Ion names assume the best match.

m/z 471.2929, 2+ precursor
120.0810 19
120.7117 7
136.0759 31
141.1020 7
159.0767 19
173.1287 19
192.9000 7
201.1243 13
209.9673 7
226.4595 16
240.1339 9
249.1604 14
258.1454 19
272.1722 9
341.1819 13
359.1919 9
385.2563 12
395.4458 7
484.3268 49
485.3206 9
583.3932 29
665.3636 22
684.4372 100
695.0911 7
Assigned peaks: y2 (272.1722), y3 (385.2563), y4 (484.3268), y5 (583.3932), y6 (684.4372), b2 (159.0767), b3 (258.1454), b4 (359.1919), b3-H2O (240.1339), b4-H2O (341.1819), internal VT-CO (173.1287), internal VT (201.1243)
Sequences that fit:
* TGVTVVIPR [confident, 99%]
Mods: none | Calculated mass: 940.5706 Da | Error: +0.7 ppm | Matched intensity: 66% | Backbone bonds with an ion: 6 of 8 | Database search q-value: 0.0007 | Stretches of unproven order: T1-G2, P8-R9

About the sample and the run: Sample details: organism: Mycobacterium smegmatis; material: cell lysate immunoprecipitate; treatment: anti-FLAG pull-down; time: 12 h growth. Protein cleavage by trypsin. Run on orbitrap, fragmented with HCD.